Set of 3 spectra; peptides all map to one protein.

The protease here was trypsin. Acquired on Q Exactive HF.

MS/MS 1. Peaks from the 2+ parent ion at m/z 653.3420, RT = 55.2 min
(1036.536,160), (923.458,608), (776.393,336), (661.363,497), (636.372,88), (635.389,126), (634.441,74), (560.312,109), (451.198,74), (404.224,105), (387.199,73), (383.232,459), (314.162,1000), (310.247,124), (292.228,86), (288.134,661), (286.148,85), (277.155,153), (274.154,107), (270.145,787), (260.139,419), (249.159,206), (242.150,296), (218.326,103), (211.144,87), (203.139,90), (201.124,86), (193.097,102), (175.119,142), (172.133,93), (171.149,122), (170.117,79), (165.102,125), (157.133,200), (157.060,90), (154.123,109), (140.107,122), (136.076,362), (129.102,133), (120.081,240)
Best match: [Formyl]-QIIFDTGVTQR (confidence 0.90)
Identified fragments: 120.081 immonium F | 157.060 b1 | 175.119 y1 | 201.124 int(VT) | 242.150 a2 | 270.145 b2 | 286.148 y2-NH3 | 383.232 b3 | 387.199 y3-NH3 | 404.224 y3 | 560.312 y5 | 661.363 y6 | 776.393 y7 | 923.458 y8 | 1036.536 y9

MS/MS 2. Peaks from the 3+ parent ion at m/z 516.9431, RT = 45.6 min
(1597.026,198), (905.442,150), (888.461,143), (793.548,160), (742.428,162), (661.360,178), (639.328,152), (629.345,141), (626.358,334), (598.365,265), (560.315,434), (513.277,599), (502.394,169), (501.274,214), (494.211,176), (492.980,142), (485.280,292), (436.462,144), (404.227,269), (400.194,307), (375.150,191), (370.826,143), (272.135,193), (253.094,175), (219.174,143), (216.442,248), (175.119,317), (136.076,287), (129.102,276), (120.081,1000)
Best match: DRQIIFDTGVTQR (confidence 0.99)
Identified fragments: 120.081 immonium F | 175.119 y1 | 272.135 b2 | 400.194 b3 | 404.227 y3 | 485.280 y4-H2O | 513.277 b4 | 560.315 y5 | 598.365 a5 | 626.358 b5 | 661.360 y6 | 888.461 b7 | 905.442 y8-H2O

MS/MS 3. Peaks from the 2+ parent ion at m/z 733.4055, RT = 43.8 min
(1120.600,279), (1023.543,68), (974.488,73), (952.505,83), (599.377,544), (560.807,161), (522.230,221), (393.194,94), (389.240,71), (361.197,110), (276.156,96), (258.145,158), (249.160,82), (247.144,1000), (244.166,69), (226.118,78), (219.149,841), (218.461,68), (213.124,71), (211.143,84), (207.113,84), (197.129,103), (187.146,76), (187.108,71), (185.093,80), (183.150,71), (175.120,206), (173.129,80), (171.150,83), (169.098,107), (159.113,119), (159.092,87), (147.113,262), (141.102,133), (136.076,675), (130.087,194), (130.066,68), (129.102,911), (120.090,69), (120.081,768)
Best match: VFVPASHEPLLEK (confidence 0.99)
Identified fragments: 120.081 immonium F | 129.102 y1-H2O | 130.087 y1-NH3 | 141.102 int(PA-CO) | 147.113 y1 | 169.098 int(PA) | 183.150 int(PL-CO) | 197.129 int(VP) | 211.143 int(PL) | 219.149 a2 | 247.144 b2 | 258.145 y2-H2O | 276.156 y2 | 389.240 y3 | 522.230 int(PASHE) | 560.807 y10++ | 599.377 y5 | 952.505 y8 | 1023.543 y9 | 1120.600 y10

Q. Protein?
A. Multicopper oxidase abr1 (abr1, Q4WZB4, Aspergillus fumigatus).

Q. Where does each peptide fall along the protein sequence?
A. VFVPASHEPLLEK (331-343), DRQIIFDTGVTQR (345-357), QIIFDTGVTQR (347-357).

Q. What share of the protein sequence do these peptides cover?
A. Of 664 residues, they cover 26 (4%).